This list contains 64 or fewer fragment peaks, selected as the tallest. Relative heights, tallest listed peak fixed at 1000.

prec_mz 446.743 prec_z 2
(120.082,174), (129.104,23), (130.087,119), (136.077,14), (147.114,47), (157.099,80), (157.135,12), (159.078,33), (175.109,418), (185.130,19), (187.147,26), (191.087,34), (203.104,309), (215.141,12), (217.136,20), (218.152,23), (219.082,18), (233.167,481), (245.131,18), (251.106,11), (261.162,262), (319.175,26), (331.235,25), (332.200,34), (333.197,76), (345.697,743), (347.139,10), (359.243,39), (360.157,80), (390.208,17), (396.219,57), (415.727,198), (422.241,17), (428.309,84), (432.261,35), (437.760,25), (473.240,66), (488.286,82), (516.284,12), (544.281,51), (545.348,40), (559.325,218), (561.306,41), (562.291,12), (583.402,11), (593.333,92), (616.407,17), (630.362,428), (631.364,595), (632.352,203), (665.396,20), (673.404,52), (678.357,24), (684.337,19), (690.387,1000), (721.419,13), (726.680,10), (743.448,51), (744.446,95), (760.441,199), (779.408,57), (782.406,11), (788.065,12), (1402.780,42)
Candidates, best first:
- MSQLVWK isolated at M+1, probability 0.90
Modified residues: none | Theoretical neutral mass: 890.4684 Da | Backbone bonds with an ion: 6 of 6 | Measured neutral mass: 891.471 Da (M+1 peak) | Residues whose order the peaks leave open: none
Peak labels: 129.104 (y1-H2O), 130.087 (y1-NH3), 147.114 (y1), 191.087 (a2), 219.082 (b2), 333.197 (y2), 347.139 (b3), 432.261 (y3), 545.348 (y4), 673.404 (y5), 760.441 (y6)

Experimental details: Sample source (organism): Diplonema papillatum. Experimental condition: strain: ATCC 50162; material: cells; medium: ocean salt medium with 1% horse serum and 0.04% yeast extract; time: late exponential phase. The protease here was trypsin. What were the spectra measured on? LTQ Orbitrap Elite. Note that fragments of known charge are reported as if singly charged.